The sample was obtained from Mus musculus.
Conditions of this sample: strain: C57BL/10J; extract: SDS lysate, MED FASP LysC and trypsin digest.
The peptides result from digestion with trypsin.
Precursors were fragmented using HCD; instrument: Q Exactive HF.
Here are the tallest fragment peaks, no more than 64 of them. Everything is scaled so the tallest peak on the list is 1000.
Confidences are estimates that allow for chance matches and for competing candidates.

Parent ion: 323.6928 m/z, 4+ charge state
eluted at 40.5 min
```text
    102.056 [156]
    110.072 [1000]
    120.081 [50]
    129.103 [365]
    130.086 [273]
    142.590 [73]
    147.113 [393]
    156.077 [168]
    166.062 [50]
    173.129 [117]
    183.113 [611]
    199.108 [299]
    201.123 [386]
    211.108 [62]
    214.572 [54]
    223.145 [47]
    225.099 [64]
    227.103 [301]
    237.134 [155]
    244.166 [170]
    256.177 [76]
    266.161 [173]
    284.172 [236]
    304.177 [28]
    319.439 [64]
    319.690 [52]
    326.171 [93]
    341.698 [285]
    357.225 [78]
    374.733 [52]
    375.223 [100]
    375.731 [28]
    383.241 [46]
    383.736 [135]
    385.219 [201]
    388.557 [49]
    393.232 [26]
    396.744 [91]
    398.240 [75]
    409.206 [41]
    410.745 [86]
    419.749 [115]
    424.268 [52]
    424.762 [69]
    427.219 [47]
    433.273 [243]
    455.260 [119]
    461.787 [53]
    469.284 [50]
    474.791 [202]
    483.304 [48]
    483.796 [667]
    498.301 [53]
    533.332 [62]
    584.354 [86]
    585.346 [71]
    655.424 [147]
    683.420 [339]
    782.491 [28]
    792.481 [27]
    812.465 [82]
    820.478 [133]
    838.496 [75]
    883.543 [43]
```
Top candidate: PEVTVRLNVHK (0.99)
Theoretical neutral mass: 1290.7408 Da
Source protein: SUMO-activating enzyme subunit 2 (Uba2, Q9Z1F9)
Organism: Mus musculus
Neutral mass: 1290.742 Da
Order not shown by the fragments: P1-E2
Peaks accounted for: 147.113 [y(1)], 284.172 [y(2)], 142.590 [y(2)++], 383.241 [y(3)], 383.736 [y(6)++], 433.273 [y(7)++], 483.796 [y(8)++], 533.332 [y(9)++], 227.103 [b(2)], 326.171 [b(3)], 427.219 [b(4)], 341.698 [b(6)++], 398.240 [b(7)++], 455.260 [b(8)++], 129.103 [y(1)-H2O], 130.086 [y(1)-NH3], 266.161 [y(2)-H2O], 375.223 [y(6)-NH3++], 424.762 [y(7)-NH3++], 474.791 [y(8)-H2O++], 409.206 [b(4)-H2O], 199.108 [a(2)], 319.439 [precursor-NH3++++], 173.129 [int VT-CO], 183.113 [int VT-H2O], 201.123 [int VT], 237.134 [int VH], 256.177 [int VR], 357.225 [int TVR], 483.304 [int VRLN], 102.056 [immonium E], 110.072 [immonium H], 319.690 [precursor-NH3++++ iso1]